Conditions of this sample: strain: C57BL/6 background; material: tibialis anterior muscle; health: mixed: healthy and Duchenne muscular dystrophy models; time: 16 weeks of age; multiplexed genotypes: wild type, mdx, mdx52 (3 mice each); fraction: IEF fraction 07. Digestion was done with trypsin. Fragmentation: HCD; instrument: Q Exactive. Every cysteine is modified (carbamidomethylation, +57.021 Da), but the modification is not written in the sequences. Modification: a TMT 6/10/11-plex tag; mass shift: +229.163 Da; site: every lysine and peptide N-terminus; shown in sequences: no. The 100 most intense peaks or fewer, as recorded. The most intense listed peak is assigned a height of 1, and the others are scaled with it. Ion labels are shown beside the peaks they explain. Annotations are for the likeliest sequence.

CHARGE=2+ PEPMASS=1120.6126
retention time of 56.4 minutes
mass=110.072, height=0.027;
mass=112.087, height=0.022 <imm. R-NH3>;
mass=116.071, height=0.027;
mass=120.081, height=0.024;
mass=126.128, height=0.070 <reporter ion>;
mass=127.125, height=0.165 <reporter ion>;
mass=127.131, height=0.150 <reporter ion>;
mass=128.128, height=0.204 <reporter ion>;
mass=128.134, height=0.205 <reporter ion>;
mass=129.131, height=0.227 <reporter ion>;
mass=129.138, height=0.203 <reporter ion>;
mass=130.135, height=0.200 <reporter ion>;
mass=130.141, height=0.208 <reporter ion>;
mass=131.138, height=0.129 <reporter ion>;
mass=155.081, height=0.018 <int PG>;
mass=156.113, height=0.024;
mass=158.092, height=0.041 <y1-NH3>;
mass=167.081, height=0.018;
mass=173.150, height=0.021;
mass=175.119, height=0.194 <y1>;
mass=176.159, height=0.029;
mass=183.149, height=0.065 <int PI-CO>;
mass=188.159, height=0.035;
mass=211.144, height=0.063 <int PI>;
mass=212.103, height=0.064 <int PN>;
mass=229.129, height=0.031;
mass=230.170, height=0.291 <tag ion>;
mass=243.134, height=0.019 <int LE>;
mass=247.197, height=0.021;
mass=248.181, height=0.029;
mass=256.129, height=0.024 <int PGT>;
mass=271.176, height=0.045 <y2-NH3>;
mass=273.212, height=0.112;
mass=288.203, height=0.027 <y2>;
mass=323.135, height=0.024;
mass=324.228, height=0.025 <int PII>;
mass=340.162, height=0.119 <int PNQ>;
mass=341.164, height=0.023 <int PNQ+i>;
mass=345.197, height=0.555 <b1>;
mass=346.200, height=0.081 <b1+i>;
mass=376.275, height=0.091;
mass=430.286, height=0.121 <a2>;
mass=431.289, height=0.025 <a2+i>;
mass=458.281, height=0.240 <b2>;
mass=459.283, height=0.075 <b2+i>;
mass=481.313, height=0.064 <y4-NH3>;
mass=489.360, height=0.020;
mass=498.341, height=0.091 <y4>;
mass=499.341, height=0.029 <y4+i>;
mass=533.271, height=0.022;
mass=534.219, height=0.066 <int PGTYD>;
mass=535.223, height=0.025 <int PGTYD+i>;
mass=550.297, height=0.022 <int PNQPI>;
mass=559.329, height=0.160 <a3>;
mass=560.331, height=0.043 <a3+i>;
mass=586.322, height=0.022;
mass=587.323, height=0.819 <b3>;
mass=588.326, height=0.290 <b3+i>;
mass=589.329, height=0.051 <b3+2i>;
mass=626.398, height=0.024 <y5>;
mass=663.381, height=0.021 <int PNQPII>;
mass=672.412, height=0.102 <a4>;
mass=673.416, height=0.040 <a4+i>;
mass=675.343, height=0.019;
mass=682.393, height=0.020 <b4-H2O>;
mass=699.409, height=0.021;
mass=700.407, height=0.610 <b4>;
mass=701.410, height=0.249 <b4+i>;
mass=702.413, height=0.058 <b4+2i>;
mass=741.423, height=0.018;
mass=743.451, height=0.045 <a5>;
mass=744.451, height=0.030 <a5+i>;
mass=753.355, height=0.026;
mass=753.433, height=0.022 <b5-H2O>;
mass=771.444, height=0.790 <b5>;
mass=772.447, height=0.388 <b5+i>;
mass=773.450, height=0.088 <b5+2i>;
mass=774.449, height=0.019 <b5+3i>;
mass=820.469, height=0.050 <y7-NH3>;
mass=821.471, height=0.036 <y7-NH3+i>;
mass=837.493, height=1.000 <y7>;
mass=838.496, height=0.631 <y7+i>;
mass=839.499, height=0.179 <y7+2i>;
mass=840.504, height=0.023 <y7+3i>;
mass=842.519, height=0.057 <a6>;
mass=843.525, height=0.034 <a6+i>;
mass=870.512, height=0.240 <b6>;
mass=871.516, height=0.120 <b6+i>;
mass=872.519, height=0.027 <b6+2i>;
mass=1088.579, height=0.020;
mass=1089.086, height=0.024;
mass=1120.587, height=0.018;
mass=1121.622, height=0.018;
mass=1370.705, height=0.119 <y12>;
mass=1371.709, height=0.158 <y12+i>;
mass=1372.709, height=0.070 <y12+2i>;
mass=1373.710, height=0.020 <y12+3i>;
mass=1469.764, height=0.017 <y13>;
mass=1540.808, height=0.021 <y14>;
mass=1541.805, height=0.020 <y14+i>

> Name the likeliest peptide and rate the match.
DLELAVPGTYDPNQPIIR
Assignment confidence: confident